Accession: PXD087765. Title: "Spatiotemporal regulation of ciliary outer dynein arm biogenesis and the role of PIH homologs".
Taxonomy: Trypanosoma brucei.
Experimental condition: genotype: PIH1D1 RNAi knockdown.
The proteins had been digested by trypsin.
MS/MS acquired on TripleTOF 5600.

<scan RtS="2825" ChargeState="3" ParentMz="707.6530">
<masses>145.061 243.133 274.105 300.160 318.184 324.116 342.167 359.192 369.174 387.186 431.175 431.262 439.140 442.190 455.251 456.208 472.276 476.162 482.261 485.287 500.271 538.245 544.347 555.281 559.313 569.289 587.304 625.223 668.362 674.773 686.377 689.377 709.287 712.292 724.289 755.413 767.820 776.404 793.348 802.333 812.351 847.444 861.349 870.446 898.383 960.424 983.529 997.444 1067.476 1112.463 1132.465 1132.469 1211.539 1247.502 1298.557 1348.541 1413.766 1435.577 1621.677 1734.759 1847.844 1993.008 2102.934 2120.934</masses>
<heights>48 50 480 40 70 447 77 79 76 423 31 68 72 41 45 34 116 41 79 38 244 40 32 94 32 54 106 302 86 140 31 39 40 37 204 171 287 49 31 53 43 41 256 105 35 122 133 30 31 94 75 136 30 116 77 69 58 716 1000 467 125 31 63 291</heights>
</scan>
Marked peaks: {"y2": 324.116, "y3": 439.140, "y4": 625.223, "y5": 724.289, "y6": 861.349, "y6^2": 431.175, "y7": 960.424, "y9": 1132.465, "y10": 1247.502, "y11": 1348.541, "y11^2": 674.773, "y12": 1435.577, "y13^2": 767.820, "y14": 1621.677, "y15": 1734.759, "y16": 1847.844, "b2": 145.061, "b3": 274.105, "b4": 387.186, "b5": 500.271, "b6": 587.304, "b7": 686.377, "y12-H2O^2": 709.287, "y14-H2O^2": 802.333, "b4-H2O": 369.174, "b5-H2O": 482.261, "b6-H2O": 569.289, "b7-H2O": 668.362, "a4": 359.192, "a5": 472.276, "a6": 559.313, "prec": 2120.934, "int EL": 243.133, "int GEL": 300.160, "int HVWD": 538.245}
Best candidate: SGELLSVSTDGDVHVWDC[Methylthio]R (99%)
PTMs: methylthio (MMTS) blocking on C18; Precursor mass error: +3.2 ppm; Share of listed intensity explained: 79%; Bond coverage: 15 of 18; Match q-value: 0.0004; Source protein: Dynein, putative (Tb11.01.5910, Q382A7); Protein positions: 278-296; Measured neutral mass: 2119.937 Da